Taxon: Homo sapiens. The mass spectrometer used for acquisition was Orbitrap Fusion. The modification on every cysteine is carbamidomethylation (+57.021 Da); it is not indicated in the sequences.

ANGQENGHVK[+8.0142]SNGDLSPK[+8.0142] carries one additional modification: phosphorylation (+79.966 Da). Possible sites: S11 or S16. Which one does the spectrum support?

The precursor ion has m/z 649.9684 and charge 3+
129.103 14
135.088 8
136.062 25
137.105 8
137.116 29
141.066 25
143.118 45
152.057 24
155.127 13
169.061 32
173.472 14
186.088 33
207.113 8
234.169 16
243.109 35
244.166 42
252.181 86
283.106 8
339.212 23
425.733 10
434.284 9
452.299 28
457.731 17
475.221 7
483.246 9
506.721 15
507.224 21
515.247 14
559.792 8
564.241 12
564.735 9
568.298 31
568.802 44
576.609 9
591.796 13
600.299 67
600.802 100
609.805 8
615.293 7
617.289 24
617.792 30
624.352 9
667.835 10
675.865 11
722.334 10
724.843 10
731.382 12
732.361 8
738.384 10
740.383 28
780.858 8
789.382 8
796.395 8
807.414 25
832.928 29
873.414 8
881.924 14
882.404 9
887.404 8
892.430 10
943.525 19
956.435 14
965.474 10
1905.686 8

y3 at 339.212, y4 at 452.299 and y7 at 738.384 can be explained by S11 but not by S16. The position is S11, as in ANGQENGHVK[+8.0142]S[+79.9663]NGDLSPK[+8.0142].

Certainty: 0.99
Fragment matches: y1-H2O = 137.116, y1 = 155.127, b2-NH3 = 169.061, b2 = 186.088, y2-H2O = 234.169, b3 = 243.109, y2 = 252.181, y3 = 339.212, y4-H2O = 434.284, y4 = 452.299, y6 = 624.352, y12 2+ = 667.835, y13-H3PO4 2+ = 675.865, y13 2+ = 724.843, y7 = 738.384, y14-H3PO4 2+ = 740.383, y14-NH3 2+ = 780.858, y14 2+ = 789.382, y8-H3PO4 = 807.414, y16-H3PO4 2+ = 832.928, y16-NH3 2+ = 873.414, y16 2+ = 881.924, y8-H2O = 887.404, y9-H3PO4 = 943.525